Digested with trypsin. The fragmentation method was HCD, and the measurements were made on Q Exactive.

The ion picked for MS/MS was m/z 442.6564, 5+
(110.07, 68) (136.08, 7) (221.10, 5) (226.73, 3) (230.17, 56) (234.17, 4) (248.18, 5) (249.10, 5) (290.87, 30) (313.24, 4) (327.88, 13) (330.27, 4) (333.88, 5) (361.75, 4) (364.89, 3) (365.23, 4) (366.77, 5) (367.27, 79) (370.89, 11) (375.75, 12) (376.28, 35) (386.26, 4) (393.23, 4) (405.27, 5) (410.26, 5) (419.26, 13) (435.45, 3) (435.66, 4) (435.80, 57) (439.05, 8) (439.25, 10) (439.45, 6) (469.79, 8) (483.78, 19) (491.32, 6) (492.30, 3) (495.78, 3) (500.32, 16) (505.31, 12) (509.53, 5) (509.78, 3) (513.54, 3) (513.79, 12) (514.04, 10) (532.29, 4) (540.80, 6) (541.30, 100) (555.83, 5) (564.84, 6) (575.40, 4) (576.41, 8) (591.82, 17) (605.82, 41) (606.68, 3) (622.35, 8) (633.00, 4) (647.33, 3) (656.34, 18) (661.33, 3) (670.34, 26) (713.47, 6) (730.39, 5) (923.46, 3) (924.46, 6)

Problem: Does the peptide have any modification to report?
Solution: Yes, it has a TMT 6/10/11-plex tag on the N-terminus, a TMT 6/10/11-plex tag on K2, a TMT 6/10/11-plex tag on K9 and a TMT 6/10/11-plex tag on K10.

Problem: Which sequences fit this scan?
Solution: (+229.16)-YK(+229.16)SEDEEHK(+229.16)K(+229.16), probability 0.99

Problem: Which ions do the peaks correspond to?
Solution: 110.07 is imm(H); 136.08 is imm(Y); 230.17 is tag ion; 290.87 is y3^3; 333.88 is y4^3; 367.27 is y2^2; 375.75 is b2^2; 376.28 is y1; 393.23 is b1; 410.26 is b3-H2O^2; 419.26 is b3^2; 435.80 is y3^2; 439.05 is precursor-H2O^5; 439.25 is precursor-NH3^5; 439.45 is precursor-NH3^5 13C; 483.78 is b4^2; 491.32 is y4-H2O^2; 500.32 is y4^2; 532.29 is b5-H2O^2; 541.30 is b5^2; 555.83 is y5-H2O^2; 564.84 is y5^2; 605.82 is b6^2; 622.35 is y6^2; 661.33 is b7-H2O^2; 670.34 is b7^2; 730.39 is y8^2

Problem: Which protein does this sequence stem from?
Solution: Heat shock 70 kDa protein 3 (HSP70-3, O65719), residues 531 to 540 (not unique: other genes encoding it, 7).

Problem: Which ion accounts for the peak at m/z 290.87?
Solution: The identity of the m/z 290.87 peak is y3^3: the last 3 residues (HKK), charge 3+.

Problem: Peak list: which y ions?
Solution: y1, y2, y3, y4, y5, y6 and y8.